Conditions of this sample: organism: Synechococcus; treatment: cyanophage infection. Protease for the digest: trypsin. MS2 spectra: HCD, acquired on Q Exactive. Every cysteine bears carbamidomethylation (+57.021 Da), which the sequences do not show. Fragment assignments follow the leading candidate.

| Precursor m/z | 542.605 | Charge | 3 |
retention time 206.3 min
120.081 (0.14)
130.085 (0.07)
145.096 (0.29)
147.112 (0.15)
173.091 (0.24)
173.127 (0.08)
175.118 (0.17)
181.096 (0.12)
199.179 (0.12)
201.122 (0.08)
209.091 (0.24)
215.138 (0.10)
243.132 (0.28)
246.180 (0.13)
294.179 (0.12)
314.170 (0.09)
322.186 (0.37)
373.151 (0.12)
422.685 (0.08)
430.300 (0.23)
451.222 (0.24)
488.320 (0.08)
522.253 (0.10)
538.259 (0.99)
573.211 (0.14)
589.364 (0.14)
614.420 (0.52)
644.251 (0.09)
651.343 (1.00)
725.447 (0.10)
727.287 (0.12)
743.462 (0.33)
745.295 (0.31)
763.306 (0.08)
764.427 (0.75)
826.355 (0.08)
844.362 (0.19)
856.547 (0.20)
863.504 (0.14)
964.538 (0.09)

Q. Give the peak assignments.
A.
175.118	y1
322.186	y2
538.259	y4
651.343	y5
764.427	y6
964.538	y8
173.091	b2
763.306	b8
573.211	b6-H2O
644.251	b7-H2O
745.295	b8-H2O
844.362	b9-H2O
145.096	a2
173.127	TV-CO internal
201.122	TV internal
120.081	F immonium

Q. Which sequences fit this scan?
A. TASSDEATVLLSEFR
Est. probability: 0.99

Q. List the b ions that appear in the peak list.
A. b2 and b8.